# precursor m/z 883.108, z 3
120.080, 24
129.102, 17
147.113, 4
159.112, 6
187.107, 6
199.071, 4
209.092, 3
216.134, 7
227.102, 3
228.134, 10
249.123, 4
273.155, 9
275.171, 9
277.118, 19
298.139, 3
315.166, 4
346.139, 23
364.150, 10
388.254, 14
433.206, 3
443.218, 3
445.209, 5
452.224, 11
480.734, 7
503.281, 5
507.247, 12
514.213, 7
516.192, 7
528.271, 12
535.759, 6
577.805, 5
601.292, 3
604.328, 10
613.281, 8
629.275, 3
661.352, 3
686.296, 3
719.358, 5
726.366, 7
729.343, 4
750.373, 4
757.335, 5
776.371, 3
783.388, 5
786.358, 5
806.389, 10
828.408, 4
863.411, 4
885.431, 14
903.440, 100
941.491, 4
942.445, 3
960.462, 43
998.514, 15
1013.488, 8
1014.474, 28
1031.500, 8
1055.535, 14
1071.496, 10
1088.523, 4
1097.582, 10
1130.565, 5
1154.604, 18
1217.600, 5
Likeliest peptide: (cam)-SKPETGEVIGVFESVQPSDTDLGAK
Conf.: 35%
Runners-up: SKPE(cam)TGEVIGVFESVQPSDTDLGAK (prob. 15%); SKPETGE(cam)VIGVFESVQPSDTDLGAK (prob. 15%)
The site of the modification is ambiguous.
Peak assignments (first sequence):
y1 147.11
y3 275.17
y4 388.25
y5 503.28
y6 604.33
y7 719.36
y8 806.39
y9 903.44
y9++ 452.22
y10 1031.50
y11 1130.57
y12 1217.60
b2 273.16
b7 786.36
b8 885.43
b8++ 443.22
b9 998.51
b10 1055.54
b10++ 528.27
b11 1154.60
b11++ 577.81
y1-H2O 129.10
y10-H2O 1013.49
y10-NH3 1014.47
y10-H2O++ 507.25
b14-H2O++ 750.37
internal-SV-CO 159.11
internal-SV 187.11
internal-PE-H2O 209.09
internal-PE 227.10
internal-VQ 228.13
internal-FE-CO 249.12
internal-FE 277.12
internal-SVQ 315.17
internal-FES-H2O 346.14
internal-FES 364.15
internal-GVFE 433.21
internal-PETGE 514.21
internal-PSDTD 516.19
internal-PETGEV 613.28
internal-PSDTDL 629.28
immonium F 120.08

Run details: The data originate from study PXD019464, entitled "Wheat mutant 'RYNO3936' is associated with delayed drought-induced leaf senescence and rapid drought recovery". Origin (species): Triticum aestivum. The sample: material: leaf. Proteolysis was carried out with trypsin. The peptides were measured on Orbitrap Fusion.